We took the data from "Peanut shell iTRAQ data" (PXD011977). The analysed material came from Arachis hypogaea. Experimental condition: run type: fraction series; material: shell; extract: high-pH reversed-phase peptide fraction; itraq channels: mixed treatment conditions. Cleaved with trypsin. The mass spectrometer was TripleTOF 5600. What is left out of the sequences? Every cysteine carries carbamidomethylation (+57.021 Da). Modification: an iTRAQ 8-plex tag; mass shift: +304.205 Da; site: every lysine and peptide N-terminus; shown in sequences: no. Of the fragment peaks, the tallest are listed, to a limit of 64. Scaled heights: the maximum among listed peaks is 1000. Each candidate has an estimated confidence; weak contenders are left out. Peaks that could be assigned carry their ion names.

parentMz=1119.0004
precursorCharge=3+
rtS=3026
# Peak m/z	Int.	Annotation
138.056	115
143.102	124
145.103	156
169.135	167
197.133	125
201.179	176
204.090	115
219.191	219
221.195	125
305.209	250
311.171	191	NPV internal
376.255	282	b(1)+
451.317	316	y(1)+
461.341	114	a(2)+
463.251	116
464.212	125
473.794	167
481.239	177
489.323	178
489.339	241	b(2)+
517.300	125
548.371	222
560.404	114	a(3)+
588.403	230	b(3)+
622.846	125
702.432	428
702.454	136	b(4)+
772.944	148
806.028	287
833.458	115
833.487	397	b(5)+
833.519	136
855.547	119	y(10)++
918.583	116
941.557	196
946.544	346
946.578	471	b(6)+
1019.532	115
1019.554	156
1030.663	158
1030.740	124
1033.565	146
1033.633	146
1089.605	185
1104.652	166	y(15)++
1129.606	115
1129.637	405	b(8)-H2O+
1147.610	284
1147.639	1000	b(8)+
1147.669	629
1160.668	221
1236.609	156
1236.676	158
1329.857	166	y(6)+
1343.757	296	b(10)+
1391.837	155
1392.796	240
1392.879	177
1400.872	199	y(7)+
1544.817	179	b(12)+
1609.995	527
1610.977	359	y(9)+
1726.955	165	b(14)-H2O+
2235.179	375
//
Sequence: ALVNMISNPVNSTVPIAAEVFKK [very strong]
Mods: only the fixed ones; Molecular formula: C131[13C]21H256N37[15N]3O41S; Monoisotopic mass: 3353.9513 Da; Backbone bonds with an ion: 14 of 22; Measured neutral mass: 3353.979 Da; Residues whose order the peaks leave open: S7-N8, P9-V10, N11-S12, P15-I16, A18-K22